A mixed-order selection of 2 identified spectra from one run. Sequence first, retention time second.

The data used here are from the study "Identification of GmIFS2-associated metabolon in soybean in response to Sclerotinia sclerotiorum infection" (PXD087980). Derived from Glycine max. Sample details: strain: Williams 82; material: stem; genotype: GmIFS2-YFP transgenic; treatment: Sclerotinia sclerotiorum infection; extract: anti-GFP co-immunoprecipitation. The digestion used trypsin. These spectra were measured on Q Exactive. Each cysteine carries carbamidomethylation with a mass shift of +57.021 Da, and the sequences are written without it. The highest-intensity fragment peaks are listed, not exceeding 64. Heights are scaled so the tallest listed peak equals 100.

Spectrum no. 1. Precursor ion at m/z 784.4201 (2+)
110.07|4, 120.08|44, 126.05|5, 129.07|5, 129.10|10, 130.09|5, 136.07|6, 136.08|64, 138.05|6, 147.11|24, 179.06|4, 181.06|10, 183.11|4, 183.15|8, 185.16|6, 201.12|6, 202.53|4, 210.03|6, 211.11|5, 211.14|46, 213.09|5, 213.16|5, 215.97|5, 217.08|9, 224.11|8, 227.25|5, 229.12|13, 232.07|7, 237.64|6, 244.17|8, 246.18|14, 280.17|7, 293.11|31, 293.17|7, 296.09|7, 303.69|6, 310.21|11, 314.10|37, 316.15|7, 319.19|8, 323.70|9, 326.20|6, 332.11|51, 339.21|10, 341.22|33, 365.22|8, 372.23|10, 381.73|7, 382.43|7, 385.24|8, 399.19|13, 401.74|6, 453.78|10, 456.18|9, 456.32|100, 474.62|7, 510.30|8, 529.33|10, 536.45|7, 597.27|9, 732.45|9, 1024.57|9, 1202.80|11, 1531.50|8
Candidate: ESDLVEYYIPLVK
Confidence: confident
Other possibilities: n/a
Peak assignments:
110.07|4 "unassigned", 120.08|44 "unassigned", 126.05|5 "unassigned", 129.07|5 "unassigned", 129.10|10 "y1-H2O", 130.09|5 "y1-NH3", 136.07|6 "unassigned", 136.08|64 "immonium Y", 138.05|6 "unassigned", 147.11|24 "y1", 179.06|4 "unassigned", 181.06|10 "unassigned", 183.11|4 "unassigned", 183.15|8 "unassigned", 185.16|6 "unassigned", 201.12|6 "unassigned", 202.53|4 "unassigned", 210.03|6 "unassigned", 211.11|5 "unassigned", 211.14|46 "unassigned", 213.09|5 "unassigned", 213.16|5 "unassigned", 215.97|5 "unassigned", 217.08|9 "b2", 224.11|8 "unassigned", 227.25|5 "unassigned", 229.12|13 "unassigned", 232.07|7 "unassigned", 237.64|6 "unassigned", 244.17|8 "unassigned", 246.18|14 "y2", 280.17|7 "unassigned", 293.11|31 "unassigned", 293.17|7 "unassigned", 296.09|7 "unassigned", 303.69|6 "unassigned", 310.21|11 "PLV internal", 314.10|37 "b3-H2O", 316.15|7 "unassigned", 319.19|8 "unassigned", 323.70|9 "unassigned", 326.20|6 "unassigned", 332.11|51 "b3", 339.21|10 "unassigned", 341.22|33 "unassigned", 365.22|8 "unassigned", 372.23|10 "unassigned", 381.73|7 "unassigned", 382.43|7 "unassigned", 385.24|8 "unassigned", 399.19|13 "unassigned", 401.74|6 "unassigned", 453.78|10 "unassigned", 456.18|9 "EYY internal", 456.32|100 "y4", 474.62|7 "unassigned", 510.30|8 "unassigned", 529.33|10 "unassigned", 536.45|7 "unassigned", 597.27|9 "unassigned", 732.45|9 "unassigned", 1024.57|9 "y8", 1202.80|11 "unassigned", 1531.50|8 "unassigned"
tR = 49.2 min

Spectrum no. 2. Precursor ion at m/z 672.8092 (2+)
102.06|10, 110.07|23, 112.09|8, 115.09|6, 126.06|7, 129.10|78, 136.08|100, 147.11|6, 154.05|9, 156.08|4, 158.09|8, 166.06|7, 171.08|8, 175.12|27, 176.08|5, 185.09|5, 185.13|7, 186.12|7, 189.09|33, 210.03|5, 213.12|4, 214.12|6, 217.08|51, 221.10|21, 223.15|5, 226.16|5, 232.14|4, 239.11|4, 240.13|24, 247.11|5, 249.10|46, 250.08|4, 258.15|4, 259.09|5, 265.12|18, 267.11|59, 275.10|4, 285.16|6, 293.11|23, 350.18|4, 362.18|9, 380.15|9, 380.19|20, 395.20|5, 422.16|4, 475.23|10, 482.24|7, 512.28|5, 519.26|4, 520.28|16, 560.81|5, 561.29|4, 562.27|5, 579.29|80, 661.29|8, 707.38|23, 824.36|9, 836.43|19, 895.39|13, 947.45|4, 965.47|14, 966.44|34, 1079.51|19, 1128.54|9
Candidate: SEYEEKPSYGR
Confidence: confident
Other possibilities: n/a
Peak assignments:
102.06|10 "immonium E", 110.07|23 "unassigned", 112.09|8 "immonium R-NH3", 115.09|6 "unassigned", 126.06|7 "unassigned", 129.10|78 "unassigned", 136.08|100 "immonium Y", 147.11|6 "unassigned", 154.05|9 "unassigned", 156.08|4 "unassigned", 158.09|8 "y1-NH3", 166.06|7 "unassigned", 171.08|8 "unassigned", 175.12|27 "y1", 176.08|5 "unassigned", 185.09|5 "PS internal", 185.13|7 "unassigned", 186.12|7 "unassigned", 189.09|33 "a2", 210.03|5 "unassigned", 213.12|4 "unassigned", 214.12|6 "unassigned", 217.08|51 "b2", 221.10|21 "unassigned", 223.15|5 "unassigned", 226.16|5 "KP internal", 232.14|4 "y2", 239.11|4 "unassigned", 240.13|24 "EK-H2O internal", 247.11|5 "unassigned", 249.10|46 "unassigned", 250.08|4 "unassigned", 258.15|4 "EK internal", 259.09|5 "EE internal", 265.12|18 "EY-CO internal", 267.11|59 "unassigned", 275.10|4 "EY-H2O internal", 285.16|6 "unassigned", 293.11|23 "EY internal", 350.18|4 "unassigned", 362.18|9 "unassigned", 380.15|9 "b3", 380.19|20 "unassigned", 395.20|5 "y3", 422.16|4 "EYE internal", 475.23|10 "unassigned", 482.24|7 "y4", 512.28|5 "unassigned", 519.26|4 "unassigned", 520.28|16 "unassigned", 560.81|5 "unassigned", 561.29|4 "unassigned", 562.27|5 "y5-NH3", 579.29|80 "y5", 661.29|8 "unassigned", 707.38|23 "y6", 824.36|9 "unassigned", 836.43|19 "y7", 895.39|13 "unassigned", 947.45|4 "y8-H2O", 965.47|14 "y8", 966.44|34 "unassigned", 1079.51|19 "unassigned", 1128.54|9 "y9"
tR = 8.8 min